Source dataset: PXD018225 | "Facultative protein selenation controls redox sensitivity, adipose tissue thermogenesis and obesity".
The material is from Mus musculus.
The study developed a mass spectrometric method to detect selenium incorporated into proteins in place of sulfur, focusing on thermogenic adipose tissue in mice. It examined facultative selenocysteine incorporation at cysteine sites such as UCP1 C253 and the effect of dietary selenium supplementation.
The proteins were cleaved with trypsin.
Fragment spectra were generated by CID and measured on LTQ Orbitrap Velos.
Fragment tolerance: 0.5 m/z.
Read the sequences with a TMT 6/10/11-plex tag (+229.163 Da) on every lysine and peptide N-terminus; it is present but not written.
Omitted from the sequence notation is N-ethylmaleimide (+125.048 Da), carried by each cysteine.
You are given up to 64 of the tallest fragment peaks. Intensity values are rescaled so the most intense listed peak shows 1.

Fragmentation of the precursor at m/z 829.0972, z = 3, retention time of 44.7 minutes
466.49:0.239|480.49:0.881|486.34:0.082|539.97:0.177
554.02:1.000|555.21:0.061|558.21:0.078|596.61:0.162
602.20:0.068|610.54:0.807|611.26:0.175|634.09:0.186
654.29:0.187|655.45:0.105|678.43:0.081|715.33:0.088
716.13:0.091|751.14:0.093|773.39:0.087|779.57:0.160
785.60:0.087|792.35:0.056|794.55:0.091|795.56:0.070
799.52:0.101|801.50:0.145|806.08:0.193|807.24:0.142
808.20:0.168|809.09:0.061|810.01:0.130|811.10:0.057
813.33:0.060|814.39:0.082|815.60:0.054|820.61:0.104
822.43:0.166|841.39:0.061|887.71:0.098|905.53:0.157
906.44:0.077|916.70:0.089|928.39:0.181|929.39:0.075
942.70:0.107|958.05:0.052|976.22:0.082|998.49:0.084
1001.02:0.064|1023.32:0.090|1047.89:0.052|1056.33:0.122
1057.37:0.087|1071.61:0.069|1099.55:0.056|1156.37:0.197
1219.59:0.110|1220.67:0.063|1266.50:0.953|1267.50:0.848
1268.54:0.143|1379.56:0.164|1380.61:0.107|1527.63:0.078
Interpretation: QQPAPAHFLPIQSESSTFDR (0.99)
Molecular formula: C108[13C]4H170N29[15N]O34 | Error: +3.9 ppm | Share of listed intensity explained: 65% | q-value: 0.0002 | Species: Mus musculus | Neutral mass: 2484.270 Da | Order taken from the database: Q1-Q2, P3-A4, P5-A6, P10-I11, S15-D19
What each peak is: 480.49 b7++; 486.34 b2; 554.02 b8++; 610.54 b9++; 611.26 y16+++; 634.09 y11++; 654.29 b4; 655.45 b4 isotope; 715.33 b11++; 779.57 b12++; 814.39 b13-NH3++ or b13-H2O++; 822.43 b6; 841.39 y7; 887.71 b14++; 916.70 y16++; 928.39 y8; 929.39 y8 isotope; 1056.33 y9; 1057.37 y9 isotope; 1156.37 b19++; 1219.59 b9; 1220.67 b9 isotope; 1266.50 y11; 1267.50 y11 isotope; 1379.56 y12; 1380.61 y12 isotope